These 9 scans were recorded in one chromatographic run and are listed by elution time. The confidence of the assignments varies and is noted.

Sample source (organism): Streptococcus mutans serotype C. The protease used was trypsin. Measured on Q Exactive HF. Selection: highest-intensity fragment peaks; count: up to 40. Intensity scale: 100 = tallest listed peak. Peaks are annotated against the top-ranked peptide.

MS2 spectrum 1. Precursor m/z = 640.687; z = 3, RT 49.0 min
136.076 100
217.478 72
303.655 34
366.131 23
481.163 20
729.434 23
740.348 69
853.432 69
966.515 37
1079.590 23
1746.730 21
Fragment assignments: 136.08 is imm Y | 740.35 is y6 | 853.43 is y7 | 966.52 is y8 | 366.13 is internal SDY | 1079.59 is y9
Leading candidate: KKLNNNEILLDSDYIK
Confidence in the match: 0.90
Alternatives: -

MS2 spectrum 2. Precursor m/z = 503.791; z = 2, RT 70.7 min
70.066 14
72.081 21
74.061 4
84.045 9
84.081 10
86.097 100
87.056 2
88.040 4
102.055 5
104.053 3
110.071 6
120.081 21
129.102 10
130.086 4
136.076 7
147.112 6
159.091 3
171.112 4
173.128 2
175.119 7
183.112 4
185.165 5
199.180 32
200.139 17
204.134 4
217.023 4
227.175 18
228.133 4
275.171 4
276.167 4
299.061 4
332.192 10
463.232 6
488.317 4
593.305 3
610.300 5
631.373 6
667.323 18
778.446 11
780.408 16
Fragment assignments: 86.10 is imm L/I | 199.18 is a2 | 120.08 is imm F | 667.32 is y7 | 227.18 is b2 | 780.41 is y8 | 84.08 is imm K-NH3 | 129.10 is y1-H2O | 332.19 is y4 | 147.11 is y1 | 463.23 is y5 | 610.30 is y6 | 171.11 is internal IG | 130.09 is y1-NH3 | 204.13 is y2 | 275.17 is y3 | 104.05 is imm M
Leading candidate: ILIGFMGAGK
Confidence in the match: 0.99
Alternatives: -

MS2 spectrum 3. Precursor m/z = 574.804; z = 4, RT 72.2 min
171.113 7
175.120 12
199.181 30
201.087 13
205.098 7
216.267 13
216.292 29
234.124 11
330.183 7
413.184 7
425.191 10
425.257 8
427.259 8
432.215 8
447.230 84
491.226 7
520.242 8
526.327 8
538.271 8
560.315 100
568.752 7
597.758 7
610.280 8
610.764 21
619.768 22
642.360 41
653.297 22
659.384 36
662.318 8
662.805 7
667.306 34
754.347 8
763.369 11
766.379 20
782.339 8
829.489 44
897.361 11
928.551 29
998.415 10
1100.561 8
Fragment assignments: 560.32 is y5 | 447.23 is y4 | 829.49 is y8 | 642.36 is y6-NH3 | 659.38 is y6 | 928.55 is y9 | 619.77 is b11-NH3++ | 201.09 is internal EA | 175.12 is y1 | 754.35 is b14-NH3++ | 427.26 is y12+++ | 171.11 is internal GL | 568.75 is b10-H2O++
Leading candidate: QM[Oxidation]IAYHEAGHTIVGLVLSNAR
Confidence in the match: 0.90
Alternatives: -

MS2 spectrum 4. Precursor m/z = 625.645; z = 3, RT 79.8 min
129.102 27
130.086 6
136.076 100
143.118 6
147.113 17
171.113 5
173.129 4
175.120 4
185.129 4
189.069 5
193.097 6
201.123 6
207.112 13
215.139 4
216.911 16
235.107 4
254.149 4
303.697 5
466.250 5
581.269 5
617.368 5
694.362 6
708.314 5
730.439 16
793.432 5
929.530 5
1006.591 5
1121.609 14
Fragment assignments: 136.08 is imm Y | 129.10 is y1-H2O | 147.11 is y1 | 730.44 is y6 | 1121.61 is y9 | 130.09 is y1-NH3 | 189.07 is b2 | 617.37 is y5 | 1006.59 is y8
Leading candidate: MGYSSDIDYILKENVK
Confidence in the match: 0.90
Alternatives: -

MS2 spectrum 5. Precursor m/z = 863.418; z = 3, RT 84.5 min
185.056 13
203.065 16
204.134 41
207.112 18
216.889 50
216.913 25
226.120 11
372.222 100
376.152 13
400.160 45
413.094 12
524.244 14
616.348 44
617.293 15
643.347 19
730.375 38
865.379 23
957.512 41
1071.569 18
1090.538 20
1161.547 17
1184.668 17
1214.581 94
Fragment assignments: 372.22 is y3 | 957.51 is y17++ | 730.38 is internal PDYLQL | 1071.57 is y10 | 1184.67 is y11 | 203.07 is b2 | 617.29 is internal PDYLQ | 376.15 is internal PDY | 185.06 is b2-H2O
Leading candidate: DSDGDGQPDYLQLIADNKATVPQK
Confidence in the match: 0.60
Alternatives: -

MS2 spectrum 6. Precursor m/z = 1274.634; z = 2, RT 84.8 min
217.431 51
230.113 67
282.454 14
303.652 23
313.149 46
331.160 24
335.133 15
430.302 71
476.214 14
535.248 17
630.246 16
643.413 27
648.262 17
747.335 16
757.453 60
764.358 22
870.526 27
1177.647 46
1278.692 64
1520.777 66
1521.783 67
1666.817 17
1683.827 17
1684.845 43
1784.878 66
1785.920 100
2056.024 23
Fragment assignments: 430.30 is y4 | 1521.78 is y14 iso1 | 230.11 is b2 | 1520.78 is y14 | 1278.69 is y12 | 757.45 is y7 | 1177.65 is y11 | 313.15 is b3-H2O | 870.53 is y8 | 643.41 is y6 | 331.16 is b3 | 764.36 is b7 | 1666.82 is y15-NH3 | 648.26 is b6-NH3 | 747.34 is b7-NH3 | 335.13 is internal YGN | 476.21 is b4-H2O
Leading candidate: TQTYGNVTYNQTGSYLNNVGLIK
Confidence in the match: 0.90
Alternatives: -

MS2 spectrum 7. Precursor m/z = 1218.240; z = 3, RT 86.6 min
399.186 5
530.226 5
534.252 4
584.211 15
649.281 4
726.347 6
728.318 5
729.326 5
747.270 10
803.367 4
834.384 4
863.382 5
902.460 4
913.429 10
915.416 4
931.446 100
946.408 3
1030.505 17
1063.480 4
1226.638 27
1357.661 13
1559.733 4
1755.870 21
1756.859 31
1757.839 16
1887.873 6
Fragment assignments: 931.45 is y9 | 1756.86 is y17 iso1 | 1226.64 is y12 | 1755.87 is y17 | 1030.51 is y10 | 1357.66 is y13 | 913.43 is y9-H2O | 399.19 is internal PVSD | 530.23 is internal PVSDM | 1559.73 is y15 | 534.25 is y5 | 649.28 is y6 | 834.38 is y8
Leading candidate: M[Oxidation]SGPNNHETVGATSATNVLPVSDMPVVPGKDNTDGK
Confidence in the match: 0.90
Alternatives: -

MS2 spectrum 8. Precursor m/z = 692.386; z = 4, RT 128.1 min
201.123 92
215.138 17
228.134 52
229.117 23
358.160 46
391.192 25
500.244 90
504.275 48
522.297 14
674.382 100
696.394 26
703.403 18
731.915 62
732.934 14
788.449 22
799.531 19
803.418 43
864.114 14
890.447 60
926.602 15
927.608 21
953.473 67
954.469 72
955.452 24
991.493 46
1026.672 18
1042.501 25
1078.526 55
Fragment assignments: 674.38 is y6 | 201.12 is internal IS | 500.24 is b4 | 731.92 is b14++ | 890.45 is y8 | 1078.53 is y10 | 228.13 is internal LN | 504.28 is y4 | 991.49 is y9 | 803.42 is y7 | 696.39 is b13++ | 391.19 is y3 | 788.45 is b15++ | 215.14 is internal LT
Leading candidate: REDVPKVLNGLGIAIISTSEGLLTDR
Confidence in the match: 0.90
Alternatives: -

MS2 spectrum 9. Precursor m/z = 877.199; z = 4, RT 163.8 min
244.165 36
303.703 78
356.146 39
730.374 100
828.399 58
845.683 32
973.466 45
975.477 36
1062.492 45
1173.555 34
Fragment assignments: 730.37 is y6 | 828.40 is b8 | 1062.49 is b10 | 973.47 is y8 | 356.15 is internal PEE | 975.48 is b9 | 244.17 is y2 | 1173.56 is y10
Leading candidate: DAEKLAAEFSPEELAQYILTLTVQDPEM[Oxidation]LPK
Confidence in the match: 0.60
Alternatives: -